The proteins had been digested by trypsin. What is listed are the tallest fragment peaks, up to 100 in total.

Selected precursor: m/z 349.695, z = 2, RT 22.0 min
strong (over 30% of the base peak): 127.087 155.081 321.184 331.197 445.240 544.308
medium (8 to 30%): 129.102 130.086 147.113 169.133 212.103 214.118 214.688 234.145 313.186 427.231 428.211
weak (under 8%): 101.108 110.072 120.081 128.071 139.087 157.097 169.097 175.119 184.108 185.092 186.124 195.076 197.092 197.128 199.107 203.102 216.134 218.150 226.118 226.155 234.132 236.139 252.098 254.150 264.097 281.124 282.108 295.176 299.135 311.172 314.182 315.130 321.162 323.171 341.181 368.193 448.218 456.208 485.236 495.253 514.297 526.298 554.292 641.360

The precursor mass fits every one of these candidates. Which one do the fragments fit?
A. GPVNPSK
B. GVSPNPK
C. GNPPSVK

Option A, GPVNPSK.

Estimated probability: 0.99
What each peak is:
147.113,y1
234.145,y2
331.197,y3
445.240,y4
544.308,y5
641.360,y6
321.184,y6++
155.081,b2
254.150,b3
368.193,b4
129.102,y1-H2O
130.086,y1-NH3
216.134,y2-H2O
313.186,y3-H2O
427.231,y4-H2O
428.211,y4-NH3
214.118,y4-H2O++
526.298,y5-H2O
236.139,b3-H2O
448.218,b5-NH3
127.087,a2
226.155,a3
341.181,precursor-NH3++
157.097,internal-PS-CO
169.133,internal-PV-CO
184.108,internal-NP-CO
185.092,internal-PS
197.128,internal-PV
212.103,internal-NP
281.124,internal-NPS-H2O
299.135,internal-NPS
311.172,internal-PVN
495.253,internal-PVNPS
101.108,immonium K